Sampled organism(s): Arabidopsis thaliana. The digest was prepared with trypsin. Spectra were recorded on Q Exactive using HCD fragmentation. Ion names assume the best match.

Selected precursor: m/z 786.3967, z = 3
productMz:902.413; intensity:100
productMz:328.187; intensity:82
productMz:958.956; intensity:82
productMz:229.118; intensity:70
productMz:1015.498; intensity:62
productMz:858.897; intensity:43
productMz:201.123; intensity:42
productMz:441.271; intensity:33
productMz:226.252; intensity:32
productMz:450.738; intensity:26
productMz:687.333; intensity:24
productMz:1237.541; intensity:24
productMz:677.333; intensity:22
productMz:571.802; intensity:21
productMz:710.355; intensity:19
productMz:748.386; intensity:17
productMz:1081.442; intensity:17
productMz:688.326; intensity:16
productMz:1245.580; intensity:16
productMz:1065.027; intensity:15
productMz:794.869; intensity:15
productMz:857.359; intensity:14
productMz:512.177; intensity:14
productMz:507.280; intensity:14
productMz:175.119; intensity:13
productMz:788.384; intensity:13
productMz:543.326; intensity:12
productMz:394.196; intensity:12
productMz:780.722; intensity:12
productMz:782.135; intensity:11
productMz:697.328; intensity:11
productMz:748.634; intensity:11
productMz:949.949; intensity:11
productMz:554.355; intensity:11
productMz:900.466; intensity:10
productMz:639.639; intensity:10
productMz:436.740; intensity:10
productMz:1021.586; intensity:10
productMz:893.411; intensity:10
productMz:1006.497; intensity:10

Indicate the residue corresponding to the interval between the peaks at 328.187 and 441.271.
The distance between the peaks is 113.084, which fits the residue mass of leucine or isoleucine (L/I), 113.084.

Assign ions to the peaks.
175.119 [y1], 201.123 [a2], 229.118 [b2], 328.187 [b3], 441.271 [b4], 554.355 [b5], 677.333 [y19³⁺], 697.328 [y6], 710.355 [y20³⁺], 780.722 [precursor-NH3³⁺], 794.869 [y14²⁺], 857.359 [y7], 858.897 [y16²⁺], 893.411 [y17-H2O²⁺], 902.413 [y17²⁺], 949.949 [y18-H2O²⁺], 958.956 [y18²⁺], 1006.497 [y19-H2O²⁺], 1015.498 [y19²⁺], 1065.027 [y20²⁺], 1081.442 [y9], 1237.541 [y11]

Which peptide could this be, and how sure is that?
{"DLVLLSGAHTIGVSHC[+57.0215]SSFSNR": "99%"}